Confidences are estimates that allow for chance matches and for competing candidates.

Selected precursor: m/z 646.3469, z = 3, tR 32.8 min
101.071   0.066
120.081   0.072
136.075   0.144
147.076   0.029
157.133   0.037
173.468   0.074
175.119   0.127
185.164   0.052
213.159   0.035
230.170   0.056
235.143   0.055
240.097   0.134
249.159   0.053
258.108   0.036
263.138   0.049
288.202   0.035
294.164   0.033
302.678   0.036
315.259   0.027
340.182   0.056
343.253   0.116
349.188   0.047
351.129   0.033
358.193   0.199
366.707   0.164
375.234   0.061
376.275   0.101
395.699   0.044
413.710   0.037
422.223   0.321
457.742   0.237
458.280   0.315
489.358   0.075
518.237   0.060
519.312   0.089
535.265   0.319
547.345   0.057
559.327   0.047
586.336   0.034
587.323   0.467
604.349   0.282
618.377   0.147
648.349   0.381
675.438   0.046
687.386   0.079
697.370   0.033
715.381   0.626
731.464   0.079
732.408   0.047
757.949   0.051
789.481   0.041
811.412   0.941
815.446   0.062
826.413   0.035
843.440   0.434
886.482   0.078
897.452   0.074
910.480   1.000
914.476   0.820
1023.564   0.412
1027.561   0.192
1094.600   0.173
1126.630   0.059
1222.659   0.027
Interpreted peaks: 175.119 (y1 +R) | 288.202 (y2 +L) | 375.234 (y3 +S) | 535.265 (y4 +C[Carbamidomethyl]) | 648.349 (y5 +L) | 811.412 (y6 +Y) | 910.480 (y7 +V) | 1023.564 (y8 +I) | 1094.600 (y9 +A) | 1222.659 (y10 +Q) | 343.253 (b1 +[TMT6plex]-I) | 458.280 (b2 +D) | 587.323 (b3 +E) | 715.381 (b4 +Q) | 843.440 (b5 +Q) | 914.476 (b6 +A) | 1027.561 (b7 +I) | 1126.630 (b8 +V) | 518.237 (y4-NH3) | 697.370 (b4-H2O) | 826.413 (b5-NH3) | 897.452 (b6-NH3) | 315.259 (a1) | 559.327 (a3) | 687.386 (a4) | 815.446 (a5) | 886.482 (a6) | 185.164 (internal-IV-CO) | 213.159 (internal-IV) | 235.143 (internal-VY-CO) | 240.097 (internal-EQ-H2O) | 258.108 (internal-EQ) | 263.138 (internal-VY) | 101.071 (immonium Q) | 136.075 (immonium Y) | 230.170 (whole tag)
Hits:
* [TMT6plex]-IDEQQAIVYLC[Carbamidomethyl]SLR [secure, 99%]
PTMs: a TMT 6/10/11-plex tag on the N-terminus and carbamidomethylation on C11
Elemental formula: C82[13C]4H142N21[15N]O26S
Error: -5.3 ppm
Matched intensity: 75%
Protein: Transcription factor BYE1 (CTHT_0064100, G0SEK8)
Precursor neutral mass: 1936.019 Da

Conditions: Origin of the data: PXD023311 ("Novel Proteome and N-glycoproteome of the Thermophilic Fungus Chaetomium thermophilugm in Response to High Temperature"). In terms of species, the sample is from Thermochaetoides thermophila. Recorded for this sample: strain: CGMCC 3.17990; material: mycelium; medium: CCM medium; time: 3 days growth; temperature: 30, 50 and 55 °C mixed in one TMT set; fraction: 8. The proteins had been digested by trypsin. Mass spectrometer: Q Exactive Plus. Fragmentation method: HCD.